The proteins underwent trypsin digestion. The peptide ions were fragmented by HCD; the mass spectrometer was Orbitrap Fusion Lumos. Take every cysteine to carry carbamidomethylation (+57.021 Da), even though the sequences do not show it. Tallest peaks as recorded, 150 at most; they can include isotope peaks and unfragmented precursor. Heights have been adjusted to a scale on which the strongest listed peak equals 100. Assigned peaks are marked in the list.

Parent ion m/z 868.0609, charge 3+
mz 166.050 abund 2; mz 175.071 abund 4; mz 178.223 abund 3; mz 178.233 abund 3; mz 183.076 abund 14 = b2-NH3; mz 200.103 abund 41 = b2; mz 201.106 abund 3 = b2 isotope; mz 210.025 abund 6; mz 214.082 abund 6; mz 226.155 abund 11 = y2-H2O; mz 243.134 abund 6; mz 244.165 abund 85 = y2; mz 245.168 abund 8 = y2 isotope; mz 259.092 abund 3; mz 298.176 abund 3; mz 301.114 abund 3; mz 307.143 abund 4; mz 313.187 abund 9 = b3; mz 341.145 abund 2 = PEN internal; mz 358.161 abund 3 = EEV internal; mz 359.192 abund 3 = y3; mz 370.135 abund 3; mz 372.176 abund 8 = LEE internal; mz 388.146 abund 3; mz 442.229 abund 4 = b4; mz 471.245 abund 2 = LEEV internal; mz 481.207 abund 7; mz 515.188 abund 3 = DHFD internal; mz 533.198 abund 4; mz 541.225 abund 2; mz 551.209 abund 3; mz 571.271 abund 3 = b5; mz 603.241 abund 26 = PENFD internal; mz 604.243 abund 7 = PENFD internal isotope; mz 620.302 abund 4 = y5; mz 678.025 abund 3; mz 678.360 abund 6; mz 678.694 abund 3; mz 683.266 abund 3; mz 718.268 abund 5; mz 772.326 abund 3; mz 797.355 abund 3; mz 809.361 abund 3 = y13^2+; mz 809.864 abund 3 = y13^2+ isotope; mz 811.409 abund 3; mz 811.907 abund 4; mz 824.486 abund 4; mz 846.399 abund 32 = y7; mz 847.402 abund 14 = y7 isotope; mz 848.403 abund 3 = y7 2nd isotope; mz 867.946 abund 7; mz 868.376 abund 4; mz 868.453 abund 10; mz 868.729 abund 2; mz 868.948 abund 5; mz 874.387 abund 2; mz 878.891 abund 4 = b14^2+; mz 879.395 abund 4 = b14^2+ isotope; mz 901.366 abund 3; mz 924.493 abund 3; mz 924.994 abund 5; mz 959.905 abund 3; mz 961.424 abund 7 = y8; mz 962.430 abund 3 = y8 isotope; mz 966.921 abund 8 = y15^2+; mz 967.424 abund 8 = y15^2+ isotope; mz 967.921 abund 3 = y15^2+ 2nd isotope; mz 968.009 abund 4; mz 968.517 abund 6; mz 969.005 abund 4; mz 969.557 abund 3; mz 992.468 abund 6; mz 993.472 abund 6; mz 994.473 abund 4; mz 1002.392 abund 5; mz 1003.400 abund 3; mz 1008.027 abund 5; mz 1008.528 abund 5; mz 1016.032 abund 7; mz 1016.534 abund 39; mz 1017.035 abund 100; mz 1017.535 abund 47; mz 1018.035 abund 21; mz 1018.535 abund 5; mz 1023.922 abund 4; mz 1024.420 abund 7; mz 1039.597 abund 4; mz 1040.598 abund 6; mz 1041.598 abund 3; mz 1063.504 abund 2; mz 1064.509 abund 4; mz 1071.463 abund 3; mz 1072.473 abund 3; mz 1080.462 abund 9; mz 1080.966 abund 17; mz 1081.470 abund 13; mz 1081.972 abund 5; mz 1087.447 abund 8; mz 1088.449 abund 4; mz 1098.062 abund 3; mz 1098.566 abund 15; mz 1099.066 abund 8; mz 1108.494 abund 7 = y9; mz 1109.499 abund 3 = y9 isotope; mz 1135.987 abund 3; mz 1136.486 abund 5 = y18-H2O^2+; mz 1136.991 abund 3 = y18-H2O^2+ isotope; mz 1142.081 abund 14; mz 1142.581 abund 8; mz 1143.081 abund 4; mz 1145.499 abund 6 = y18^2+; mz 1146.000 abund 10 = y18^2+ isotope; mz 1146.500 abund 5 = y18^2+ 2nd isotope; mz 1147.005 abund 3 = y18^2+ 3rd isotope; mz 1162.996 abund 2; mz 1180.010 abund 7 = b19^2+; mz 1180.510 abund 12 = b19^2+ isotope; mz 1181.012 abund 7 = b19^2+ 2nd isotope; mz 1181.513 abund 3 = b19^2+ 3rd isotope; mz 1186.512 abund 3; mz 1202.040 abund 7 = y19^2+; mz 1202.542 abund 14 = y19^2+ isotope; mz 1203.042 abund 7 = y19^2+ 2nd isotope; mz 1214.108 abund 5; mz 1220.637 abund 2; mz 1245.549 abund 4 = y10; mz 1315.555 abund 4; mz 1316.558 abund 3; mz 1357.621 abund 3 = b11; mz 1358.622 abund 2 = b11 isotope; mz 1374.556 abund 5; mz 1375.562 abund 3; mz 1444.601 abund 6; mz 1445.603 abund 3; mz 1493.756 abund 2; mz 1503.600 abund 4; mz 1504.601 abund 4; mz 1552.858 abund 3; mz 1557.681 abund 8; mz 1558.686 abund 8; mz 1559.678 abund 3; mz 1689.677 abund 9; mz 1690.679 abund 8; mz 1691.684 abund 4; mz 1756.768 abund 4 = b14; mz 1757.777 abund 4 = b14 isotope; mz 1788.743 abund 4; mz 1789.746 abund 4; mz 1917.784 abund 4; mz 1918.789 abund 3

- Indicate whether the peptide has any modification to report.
  No, nothing to report.

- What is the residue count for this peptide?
  The peptide is 21 residues long.

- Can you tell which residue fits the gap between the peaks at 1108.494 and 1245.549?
  Peak-to-peak difference 137.055; matches histidine (H), residue mass 137.059.

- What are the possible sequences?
  AQLEEVWEKEDHFDPENFDPK (very strong)